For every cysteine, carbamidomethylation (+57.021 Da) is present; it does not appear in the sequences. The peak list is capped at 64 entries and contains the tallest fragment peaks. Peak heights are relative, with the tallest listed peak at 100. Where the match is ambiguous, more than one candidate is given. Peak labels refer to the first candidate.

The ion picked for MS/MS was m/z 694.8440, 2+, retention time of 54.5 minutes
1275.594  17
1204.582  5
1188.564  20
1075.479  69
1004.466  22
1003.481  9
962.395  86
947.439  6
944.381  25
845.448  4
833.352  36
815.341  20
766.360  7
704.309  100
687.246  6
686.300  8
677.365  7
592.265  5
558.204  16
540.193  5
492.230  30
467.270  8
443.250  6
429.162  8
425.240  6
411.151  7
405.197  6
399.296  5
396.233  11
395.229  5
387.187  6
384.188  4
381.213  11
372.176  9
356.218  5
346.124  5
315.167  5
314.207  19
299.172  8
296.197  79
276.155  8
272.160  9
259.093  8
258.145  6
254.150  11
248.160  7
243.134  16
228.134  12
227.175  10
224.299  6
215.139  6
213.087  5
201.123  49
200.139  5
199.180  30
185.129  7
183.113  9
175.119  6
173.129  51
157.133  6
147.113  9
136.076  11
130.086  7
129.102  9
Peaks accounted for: 147.113 y1 +K, 276.155 y2 +E, 405.197 y3 +E, 492.230 y4 +S, 704.309 y6 +PD, 833.352 y7 +E, 962.395 y8 +E, 1075.479 y9 +I, 1188.564 y10 +I, 1275.594 y11 +S, 201.123 b2 +IS, 314.207 b3 +I, 129.102 y1-H2O, 130.086 y1-NH3, 258.145 y2-H2O, 387.187 y3-H2O, 686.300 y6-H2O, 815.341 y7-H2O, 944.381 y8-H2O, 183.113 b2-H2O, 296.197 b3-H2O, 173.129 a2, 199.180 internal II-CO, 213.087 internal PD, 215.139 internal IE-CO, 227.175 internal II, 243.134 internal IE, 259.093 internal EE, 346.124 internal SEE, 356.218 internal IIE, 372.176 internal IEE, 429.162 internal EPDS, 443.250 internal SIIE, 558.204 internal PDSEE
Likeliest peptide: ISIIEEPDSEEK [very strong, 99%]
Modified residues: none | Formula: C59H97N13O25 | Calculated monoisotopic mass: 1387.6719 Da | Explained intensity: 78% | Measured neutral mass: 1387.673 Da

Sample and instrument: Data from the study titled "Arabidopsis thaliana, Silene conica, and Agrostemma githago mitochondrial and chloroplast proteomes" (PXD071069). Sample details: organism: Arabidopsis thaliana; strain: Col-0; material: purified chloroplasts from rosette leaves; time: about 9 weeks after sowing; medium: potting mix, short day (10 h light); extract: PreOmics iST lysis, S-trap tryptic digest. enzyme=trypsin. Which instrument and fragmentation? Q Exactive HF and HCD.